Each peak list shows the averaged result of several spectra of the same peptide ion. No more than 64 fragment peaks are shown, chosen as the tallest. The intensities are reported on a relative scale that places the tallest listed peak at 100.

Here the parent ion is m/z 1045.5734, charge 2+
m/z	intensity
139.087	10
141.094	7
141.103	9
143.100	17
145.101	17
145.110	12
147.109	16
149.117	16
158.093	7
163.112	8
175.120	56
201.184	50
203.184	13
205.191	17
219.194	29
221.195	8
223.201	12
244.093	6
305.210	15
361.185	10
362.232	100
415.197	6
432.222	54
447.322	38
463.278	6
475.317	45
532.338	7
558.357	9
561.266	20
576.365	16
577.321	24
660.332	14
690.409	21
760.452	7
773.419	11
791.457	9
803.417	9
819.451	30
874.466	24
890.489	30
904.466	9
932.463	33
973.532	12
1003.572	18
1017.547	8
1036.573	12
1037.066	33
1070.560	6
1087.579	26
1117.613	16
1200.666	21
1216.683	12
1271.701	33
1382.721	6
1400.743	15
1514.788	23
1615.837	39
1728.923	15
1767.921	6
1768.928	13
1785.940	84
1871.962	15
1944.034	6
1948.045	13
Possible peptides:
1. [iTRAQ8plex]-GLTNEALNVTLVEAGER | 0.99
Modifications: an iTRAQ 8-plex tag on the N-terminus | Calculated monoisotopic mass: 2089.1322 Da | Source protein: Type II NADH:quinone oxidoreductase (ndh, P00393) | Protein positions: 203-219 | Taxon: Escherichia coli | Residues the ladder does not order: G15-E16
Peaks accounted for: 362.23: b1+, 175.12: y1+, 432.22: y4+, 475.32: b2+, 1615.84: y15+, 447.32: a2+, 1037.07: precursor-NH3++, 1271.70: y12+, 819.45: b5+, 890.49: b6+, 1087.58: y10+, 874.47: y8+, 1514.79: y14+, 1200.67: y11+, 690.41: b4+, 561.27: y5+, 1003.57: b7+, 1117.61: b8+, 576.37: b3+, 305.21: whole tag, 1728.92: y16+, 1400.74: y13+, 660.33: y6+, 1036.57: precursor-H2O++, 973.53: y9+, 1216.68: b9+, 773.42: y7+, 361.19: y3+, 558.36: b3-H2O+, 791.46: a5+, 158.09: y1-NH3+, 244.09: internal NE, 1382.72: y13-H2O+, 1070.56: y10-NH3+, 415.20: y4-NH3+

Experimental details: The biological source of the sample is Escherichia coli. Ions fragmented via HCD.